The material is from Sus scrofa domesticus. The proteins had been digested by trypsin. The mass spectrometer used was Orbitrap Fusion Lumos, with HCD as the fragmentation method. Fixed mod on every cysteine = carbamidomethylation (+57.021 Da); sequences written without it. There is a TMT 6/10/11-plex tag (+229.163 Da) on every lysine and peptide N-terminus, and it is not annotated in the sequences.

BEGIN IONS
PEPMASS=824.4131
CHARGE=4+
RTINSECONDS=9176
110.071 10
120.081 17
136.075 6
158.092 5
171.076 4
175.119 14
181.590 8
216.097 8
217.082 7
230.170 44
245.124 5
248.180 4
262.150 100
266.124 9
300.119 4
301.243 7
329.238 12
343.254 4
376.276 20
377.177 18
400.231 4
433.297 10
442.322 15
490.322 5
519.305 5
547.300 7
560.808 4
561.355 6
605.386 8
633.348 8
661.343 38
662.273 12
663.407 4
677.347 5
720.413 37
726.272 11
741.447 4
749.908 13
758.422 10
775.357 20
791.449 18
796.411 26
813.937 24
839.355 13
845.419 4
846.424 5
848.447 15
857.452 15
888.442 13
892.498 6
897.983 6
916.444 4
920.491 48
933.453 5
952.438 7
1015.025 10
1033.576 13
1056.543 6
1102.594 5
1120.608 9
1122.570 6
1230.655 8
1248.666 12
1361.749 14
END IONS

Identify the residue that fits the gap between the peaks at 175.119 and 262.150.
The interval measures 87.031 and matches serine (S), residue mass 87.032.

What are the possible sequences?
* VLYDAEISQIHQSVTDTNVILSM(ox)DN(deam)SR: confident

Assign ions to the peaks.
imm. H 110.071; imm. Y 136.075; y1-NH3 158.092; y1 175.119; int. SQ 216.097; int. TD 217.082; whole tag 230.170; y2-NH3 245.124; y2 262.150; int. HQ 266.124; a1 301.243; b1 329.238; y3 377.177; b2 442.322; b3 605.386; y6-CH4SO 662.273; b4 720.413; y6 726.272; b11^2 749.908; y7-CH4SO 775.357; b5 791.449; b12^2 813.937; y7 839.355; b13-H2O^2 848.447; b13^2 857.452; y8-CH4SO 888.442; a6 892.498; b14-H2O^2 897.983; b6 920.491; y8 952.438; b16^2 1015.025; b7 1033.576; b17-H2O^2 1056.543; b8-H2O 1102.594; b8 1120.608; b18^2 1122.570; b9-H2O 1230.655; b9 1248.666; b10 1361.749